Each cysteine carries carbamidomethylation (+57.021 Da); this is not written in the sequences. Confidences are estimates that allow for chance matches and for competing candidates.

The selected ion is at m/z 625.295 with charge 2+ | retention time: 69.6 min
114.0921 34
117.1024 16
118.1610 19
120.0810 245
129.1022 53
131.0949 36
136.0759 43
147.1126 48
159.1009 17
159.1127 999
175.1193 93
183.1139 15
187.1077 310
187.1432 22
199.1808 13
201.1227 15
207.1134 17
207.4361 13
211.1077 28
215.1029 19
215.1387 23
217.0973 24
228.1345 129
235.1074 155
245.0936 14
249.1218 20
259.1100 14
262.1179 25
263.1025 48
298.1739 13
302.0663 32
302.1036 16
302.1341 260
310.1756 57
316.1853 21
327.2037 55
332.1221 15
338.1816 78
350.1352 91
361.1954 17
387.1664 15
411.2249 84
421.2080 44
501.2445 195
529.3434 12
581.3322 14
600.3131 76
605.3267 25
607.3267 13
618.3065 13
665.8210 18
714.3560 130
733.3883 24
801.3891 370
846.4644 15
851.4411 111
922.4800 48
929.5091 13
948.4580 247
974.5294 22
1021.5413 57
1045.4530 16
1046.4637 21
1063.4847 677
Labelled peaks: 175.1193 y1 +R, 338.1816 y2 +Y, 501.2445 y3 +Y, 600.3131 y4 +V, 714.3560 y5 +N, 801.3891 y6 +S, 948.4580 y7 +F, 1063.4847 y8 +D, 187.1077 b2 +SV, 302.1341 b3 +D, 1046.4637 y8-NH3, 159.1127 a2, 207.1134 int FS-CO, 215.1029 int VD, 217.0973 int FS-H2O, 235.1074 int FS, 263.1025 int DF, 332.1221 int DFS-H2O, 350.1352 int DFS, 120.0810 imm. F, 136.0759 imm. Y
Proposed peptide: SVDFSNVYYR
Probability correct: 99%
Could also be: none
Molecular formula: C57H80N14O18
Monoisotopic mass: 1248.5775 Da
Bond coverage: 8 of 9
Order taken from the database: S1-V2

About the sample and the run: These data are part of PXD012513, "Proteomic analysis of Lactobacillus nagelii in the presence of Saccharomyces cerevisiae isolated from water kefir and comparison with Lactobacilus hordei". The sample: organism: Liquorilactobacillus hordei; strain: TMW 1.1822; material: whole culture cells; treatment: none (single culture); time: 10 hour; medium: water kefir medium. Peptides were generated by digestion with trypsin. Mass spectrometer Q Exactive HF, fragmentation HCD.